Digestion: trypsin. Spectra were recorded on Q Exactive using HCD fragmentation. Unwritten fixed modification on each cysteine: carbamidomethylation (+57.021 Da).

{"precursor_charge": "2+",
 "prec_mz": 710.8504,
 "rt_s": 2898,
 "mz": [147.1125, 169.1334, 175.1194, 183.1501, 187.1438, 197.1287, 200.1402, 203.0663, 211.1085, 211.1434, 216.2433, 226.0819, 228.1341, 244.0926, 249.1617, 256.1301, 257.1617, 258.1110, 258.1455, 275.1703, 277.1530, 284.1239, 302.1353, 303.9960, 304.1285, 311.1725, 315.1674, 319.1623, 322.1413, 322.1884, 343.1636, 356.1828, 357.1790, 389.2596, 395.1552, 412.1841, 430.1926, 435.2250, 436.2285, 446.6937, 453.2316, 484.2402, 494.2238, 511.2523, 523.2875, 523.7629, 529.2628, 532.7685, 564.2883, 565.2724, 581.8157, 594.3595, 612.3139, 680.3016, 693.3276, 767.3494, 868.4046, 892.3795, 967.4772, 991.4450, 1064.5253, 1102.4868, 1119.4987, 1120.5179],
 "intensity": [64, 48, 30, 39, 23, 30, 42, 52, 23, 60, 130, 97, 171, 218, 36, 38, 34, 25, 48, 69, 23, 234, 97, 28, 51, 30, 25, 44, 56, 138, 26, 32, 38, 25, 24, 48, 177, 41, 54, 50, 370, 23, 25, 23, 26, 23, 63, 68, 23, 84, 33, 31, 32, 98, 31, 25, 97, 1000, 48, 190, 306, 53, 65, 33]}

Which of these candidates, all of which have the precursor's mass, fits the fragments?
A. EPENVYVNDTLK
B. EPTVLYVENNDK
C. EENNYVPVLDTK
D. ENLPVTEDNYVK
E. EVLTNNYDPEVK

Answer: D

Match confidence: 0.99
Peaks accounted for:
1064.5253 y9
244.0926 b2
868.4046 y7
226.0819 b2-H2O
532.7685 y9^2
147.1125 y1
967.4772 y8
357.1790 b3
523.2875 y4
767.3494 y6
523.7629 y9-H2O^2
484.2402 y8^2
Apparently also in the isolation window: DSVQVPDDQDFR (2+), giving y1 175.1194, b2 203.0663, b3 302.1353, y2 322.1884, b4 430.1926, b5 529.2628, y4 565.2724, y5 680.3016, y7 892.3795, y8 991.4450